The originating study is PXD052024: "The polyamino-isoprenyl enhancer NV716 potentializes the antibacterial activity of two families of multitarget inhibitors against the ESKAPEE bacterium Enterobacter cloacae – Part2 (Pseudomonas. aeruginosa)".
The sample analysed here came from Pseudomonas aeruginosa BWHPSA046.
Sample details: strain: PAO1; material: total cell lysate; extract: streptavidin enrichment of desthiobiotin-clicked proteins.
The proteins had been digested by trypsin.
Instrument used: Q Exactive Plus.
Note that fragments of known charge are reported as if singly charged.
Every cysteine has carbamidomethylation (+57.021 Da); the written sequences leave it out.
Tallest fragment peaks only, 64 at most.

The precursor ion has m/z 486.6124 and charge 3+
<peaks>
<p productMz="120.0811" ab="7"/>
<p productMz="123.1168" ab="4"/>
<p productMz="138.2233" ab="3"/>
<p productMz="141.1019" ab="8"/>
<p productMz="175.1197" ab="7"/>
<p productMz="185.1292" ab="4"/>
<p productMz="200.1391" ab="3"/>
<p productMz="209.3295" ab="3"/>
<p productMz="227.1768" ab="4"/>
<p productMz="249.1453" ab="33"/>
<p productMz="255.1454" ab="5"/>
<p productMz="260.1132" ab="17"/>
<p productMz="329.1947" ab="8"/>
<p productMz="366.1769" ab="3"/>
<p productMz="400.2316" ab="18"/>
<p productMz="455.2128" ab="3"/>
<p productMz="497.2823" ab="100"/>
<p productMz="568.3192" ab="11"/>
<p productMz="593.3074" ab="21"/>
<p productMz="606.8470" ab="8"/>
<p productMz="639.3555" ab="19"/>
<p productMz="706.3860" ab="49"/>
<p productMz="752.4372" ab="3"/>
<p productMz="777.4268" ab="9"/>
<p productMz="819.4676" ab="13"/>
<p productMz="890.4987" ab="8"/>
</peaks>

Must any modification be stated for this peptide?
No, there is none to report.

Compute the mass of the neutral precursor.
Neutral mass = 3 × (m/z − 1.00728) = 1456.815 Da.

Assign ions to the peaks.
175.1197 is y1 +R, 329.1947 is y3 +GP, 400.2316 is y4 +A, 497.2823 is y5 +P, 249.1453 is y5^2, 568.3192 is y6 +A, 639.3555 is y7 +A, 752.4372 is y8 +L, 593.3074 is b5, 706.3860 is b6 +L, 819.4676 is b7 +L, 890.4987 is b8 +A, 255.1454 is y2-NH3, 606.8470 is y12-H2O^2, 200.1391 is a2, 185.1292 is internal-LA, 227.1768 is internal-LL, 366.1769 is internal-LHD

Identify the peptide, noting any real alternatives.
NLHDLLLAAPAGPR (0.99)

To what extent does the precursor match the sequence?
Calculated m/z 486.6123 implies an error of +0.2 ppm.

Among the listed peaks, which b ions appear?
b5, b6, b7 and b8.